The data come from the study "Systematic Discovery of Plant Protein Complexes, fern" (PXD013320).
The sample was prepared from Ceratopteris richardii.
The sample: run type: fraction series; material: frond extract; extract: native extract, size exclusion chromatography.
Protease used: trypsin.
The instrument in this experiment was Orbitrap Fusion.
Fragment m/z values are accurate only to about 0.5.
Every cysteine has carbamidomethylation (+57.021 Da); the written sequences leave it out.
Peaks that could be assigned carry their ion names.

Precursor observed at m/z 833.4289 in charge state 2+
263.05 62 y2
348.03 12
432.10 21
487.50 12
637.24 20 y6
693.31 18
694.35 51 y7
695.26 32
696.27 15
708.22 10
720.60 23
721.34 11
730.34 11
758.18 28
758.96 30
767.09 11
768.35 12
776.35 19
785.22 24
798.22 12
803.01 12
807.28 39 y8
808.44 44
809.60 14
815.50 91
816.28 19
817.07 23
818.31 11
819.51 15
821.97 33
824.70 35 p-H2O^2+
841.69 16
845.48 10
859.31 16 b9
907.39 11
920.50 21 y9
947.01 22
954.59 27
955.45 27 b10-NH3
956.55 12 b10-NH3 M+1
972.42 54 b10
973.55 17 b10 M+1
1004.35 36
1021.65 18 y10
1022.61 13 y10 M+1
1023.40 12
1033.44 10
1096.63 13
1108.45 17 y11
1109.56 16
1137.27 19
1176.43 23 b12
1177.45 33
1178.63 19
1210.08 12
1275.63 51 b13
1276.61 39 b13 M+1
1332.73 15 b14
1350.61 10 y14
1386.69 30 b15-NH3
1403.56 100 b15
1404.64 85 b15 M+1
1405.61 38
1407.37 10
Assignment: SEVGNASTILGFVGAPF (near certain, 99%)
Modifications: none
Chemical formula: C76H116N18O24
Mass error: +1.4 ppm
Species: Ceratopteris richardii